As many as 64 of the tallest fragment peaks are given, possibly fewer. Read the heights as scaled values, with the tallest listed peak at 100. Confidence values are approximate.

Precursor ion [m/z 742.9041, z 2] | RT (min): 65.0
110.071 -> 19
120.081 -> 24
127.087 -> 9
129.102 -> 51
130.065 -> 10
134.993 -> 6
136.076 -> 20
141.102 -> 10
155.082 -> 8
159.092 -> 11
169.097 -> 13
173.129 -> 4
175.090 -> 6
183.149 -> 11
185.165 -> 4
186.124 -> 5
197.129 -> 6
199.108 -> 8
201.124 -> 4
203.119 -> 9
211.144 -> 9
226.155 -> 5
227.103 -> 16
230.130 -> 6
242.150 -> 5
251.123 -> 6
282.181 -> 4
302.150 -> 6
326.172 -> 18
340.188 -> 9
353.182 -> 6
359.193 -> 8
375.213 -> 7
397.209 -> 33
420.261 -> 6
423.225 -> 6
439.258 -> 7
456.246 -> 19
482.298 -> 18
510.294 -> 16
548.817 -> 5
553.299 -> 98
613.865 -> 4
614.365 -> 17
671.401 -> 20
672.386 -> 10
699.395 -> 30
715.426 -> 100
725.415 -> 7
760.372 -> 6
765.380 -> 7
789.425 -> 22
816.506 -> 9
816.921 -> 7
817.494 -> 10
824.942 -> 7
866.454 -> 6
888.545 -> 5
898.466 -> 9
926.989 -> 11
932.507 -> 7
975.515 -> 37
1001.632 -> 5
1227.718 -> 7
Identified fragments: y3 (359.19), y4 (456.25), y5 (553.30), y7 (765.38), y9 (975.52), b2 (169.10), b3 (282.18), b4 (397.21), b5 (510.29), b9 (932.51), a2 (141.10), a5 (482.30), internal PLD (326.17), internal PPPK (420.26), internal PIPD (423.23), internal PLDI (439.26)
Sequence: APLDIPIPDPPPKD (0.99)
Mods: none | Formula: C69H109N15O21 | Calculated monoisotopic mass: 1483.7922 Da | Mass error: +0.9 ppm | Matched intensity: 34% | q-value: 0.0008 | Source protein: Proteasome activator complex subunit 2 (PSME2, Q9UL46) | Protein positions: 62-75 | Protein's organism: Homo sapiens | Measured neutral mass: 1483.794 Da

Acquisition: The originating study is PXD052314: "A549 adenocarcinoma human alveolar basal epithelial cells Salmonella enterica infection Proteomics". Organisms in this study: Escherichia coli and Homo sapiens. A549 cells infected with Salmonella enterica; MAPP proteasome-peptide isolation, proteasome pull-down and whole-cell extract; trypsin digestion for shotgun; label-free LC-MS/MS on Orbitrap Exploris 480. The sample: strain: A549; material: cells. No protease step here; the peptides were measured undigested. The peptide ions were fragmented by HCD; the mass spectrometer was Orbitrap Exploris 480.